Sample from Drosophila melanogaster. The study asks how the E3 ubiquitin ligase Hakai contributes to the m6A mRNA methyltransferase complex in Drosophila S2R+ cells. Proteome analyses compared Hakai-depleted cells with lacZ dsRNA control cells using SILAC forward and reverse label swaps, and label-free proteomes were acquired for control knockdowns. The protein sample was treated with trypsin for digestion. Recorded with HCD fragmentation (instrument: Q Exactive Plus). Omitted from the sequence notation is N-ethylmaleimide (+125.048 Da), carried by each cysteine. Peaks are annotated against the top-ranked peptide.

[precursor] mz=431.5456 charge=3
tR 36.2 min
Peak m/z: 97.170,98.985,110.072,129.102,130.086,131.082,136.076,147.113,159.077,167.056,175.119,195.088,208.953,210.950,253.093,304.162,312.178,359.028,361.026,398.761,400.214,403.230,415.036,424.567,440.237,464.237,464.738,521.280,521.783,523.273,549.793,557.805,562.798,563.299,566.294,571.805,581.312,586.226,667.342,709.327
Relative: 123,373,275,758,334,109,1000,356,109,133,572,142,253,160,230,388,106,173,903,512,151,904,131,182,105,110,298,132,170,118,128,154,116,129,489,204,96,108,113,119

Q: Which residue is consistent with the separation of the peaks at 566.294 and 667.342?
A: The residue matching the gap of 101.048 is threonine (T), residue mass 101.048.

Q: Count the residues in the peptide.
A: 12 amino acid residues.

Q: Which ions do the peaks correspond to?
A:
| m/z | ion |
|---|---|
| 175.119 | y1 |
| 304.162 | y2 |
| 403.230 | y3 |
| 566.294 | y4 |
| 667.342 | y5 |
| 159.077 | b2 |
| 709.327 | b8-H2O |
| 131.082 | a2 |
| 110.072 | immonium H |
| 136.076 | immonium Y |

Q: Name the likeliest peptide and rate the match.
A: GTGHVSSTYVER
Conf.: 0.99